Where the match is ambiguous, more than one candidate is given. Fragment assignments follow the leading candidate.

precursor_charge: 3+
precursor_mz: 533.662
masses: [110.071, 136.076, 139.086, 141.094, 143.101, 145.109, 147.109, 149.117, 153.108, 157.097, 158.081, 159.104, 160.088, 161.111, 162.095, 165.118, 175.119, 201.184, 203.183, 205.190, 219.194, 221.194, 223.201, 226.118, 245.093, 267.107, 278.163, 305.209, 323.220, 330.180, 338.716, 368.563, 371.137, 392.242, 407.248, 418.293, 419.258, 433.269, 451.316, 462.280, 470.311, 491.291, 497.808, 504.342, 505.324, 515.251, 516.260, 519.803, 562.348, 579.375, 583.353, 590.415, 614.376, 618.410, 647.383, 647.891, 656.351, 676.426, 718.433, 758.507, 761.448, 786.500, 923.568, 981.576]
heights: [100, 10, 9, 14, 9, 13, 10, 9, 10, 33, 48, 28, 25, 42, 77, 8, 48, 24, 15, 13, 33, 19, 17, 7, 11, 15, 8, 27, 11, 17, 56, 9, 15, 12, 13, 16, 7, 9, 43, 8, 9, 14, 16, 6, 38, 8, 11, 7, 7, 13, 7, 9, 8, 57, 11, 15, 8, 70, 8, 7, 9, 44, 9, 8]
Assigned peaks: Imm-H at 110.071; intact tag at 305.209; y3^2 at 338.716; b1 at 392.242; y4^2 at 407.248; y1 at 451.316; b6^2 at 462.280; y6^2 at 491.291; b2 at 505.324; y2-17 at 562.348; y2 at 579.375; a3 at 590.415; b3 at 618.410; y3 at 676.426; a5 at 758.507; b5 at 786.500; b6 at 923.568; y6 at 981.576
Sequence: [iTRAQ8plex]-SLIPAHPQK[iTRAQ8plex] (confidence 0.99)
Cleavages seen: 7 of 8; Neutral mass: 1597.964 Da; Residues the ladder does not order: P4-A5

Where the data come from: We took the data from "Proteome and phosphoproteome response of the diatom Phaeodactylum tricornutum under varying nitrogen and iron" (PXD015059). Taxon: Phaeodactylum tricornutum. Recorded for this sample: material: cells. The digest was prepared with trypsin. Acquisition was done on LTQ Orbitrap Velos.